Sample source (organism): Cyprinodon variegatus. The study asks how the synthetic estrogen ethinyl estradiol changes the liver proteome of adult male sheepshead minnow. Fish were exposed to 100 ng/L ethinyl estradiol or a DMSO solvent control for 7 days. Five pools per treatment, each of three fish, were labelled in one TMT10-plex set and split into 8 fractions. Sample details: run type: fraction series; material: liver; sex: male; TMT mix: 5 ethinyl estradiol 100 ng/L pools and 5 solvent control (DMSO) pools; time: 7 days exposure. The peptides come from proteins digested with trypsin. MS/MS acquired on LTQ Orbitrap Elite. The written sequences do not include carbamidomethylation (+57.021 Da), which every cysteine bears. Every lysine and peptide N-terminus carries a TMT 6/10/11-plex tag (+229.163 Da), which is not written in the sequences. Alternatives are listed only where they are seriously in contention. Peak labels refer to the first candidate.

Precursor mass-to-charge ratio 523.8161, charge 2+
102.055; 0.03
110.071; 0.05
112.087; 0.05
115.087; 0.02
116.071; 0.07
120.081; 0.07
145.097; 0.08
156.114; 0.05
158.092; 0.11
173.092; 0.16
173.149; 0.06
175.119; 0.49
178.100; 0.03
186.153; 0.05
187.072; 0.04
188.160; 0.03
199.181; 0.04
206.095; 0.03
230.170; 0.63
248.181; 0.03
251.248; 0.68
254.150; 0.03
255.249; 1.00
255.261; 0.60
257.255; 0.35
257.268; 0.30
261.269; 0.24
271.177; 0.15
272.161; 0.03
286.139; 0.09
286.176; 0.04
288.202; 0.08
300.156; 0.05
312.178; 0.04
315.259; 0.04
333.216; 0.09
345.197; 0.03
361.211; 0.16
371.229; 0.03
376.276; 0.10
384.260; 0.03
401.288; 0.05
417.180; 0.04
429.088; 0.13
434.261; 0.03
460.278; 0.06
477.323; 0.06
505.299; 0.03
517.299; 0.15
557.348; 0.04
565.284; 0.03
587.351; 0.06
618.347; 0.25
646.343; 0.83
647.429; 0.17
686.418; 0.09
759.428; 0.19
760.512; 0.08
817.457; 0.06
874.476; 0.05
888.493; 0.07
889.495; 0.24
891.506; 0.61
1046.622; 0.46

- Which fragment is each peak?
  175.12 (y1 +R) | 288.20 (y2 +L) | 401.29 (y3 +I) | 587.35 (y5 +GE) | 686.42 (y6 +V) | 361.21 (b1 +M) | 460.28 (b2 +V) | 517.30 (b3 +G) | 646.34 (b4 +E) | 759.43 (b5 +I) | 158.09 (y1-NH3) | 271.18 (y2-NH3) | 384.26 (y3-NH3) | 333.22 (a1) | 618.35 (a4) | 1046.62 (prec) | 286.14 (int VGE) | 300.16 (int GEI) | 102.06 (imm. E) | 112.09 (imm. R-NH3) | 230.17 (intact tag)

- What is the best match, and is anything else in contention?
  MVGEILR
Confidence: secure, 99%

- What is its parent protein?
  Dihydroxyacetone phosphate acyltransferase-like (A0A3Q2EI18), residues 180 to 186.

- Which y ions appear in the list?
  y1, y2, y3, y5 and y6.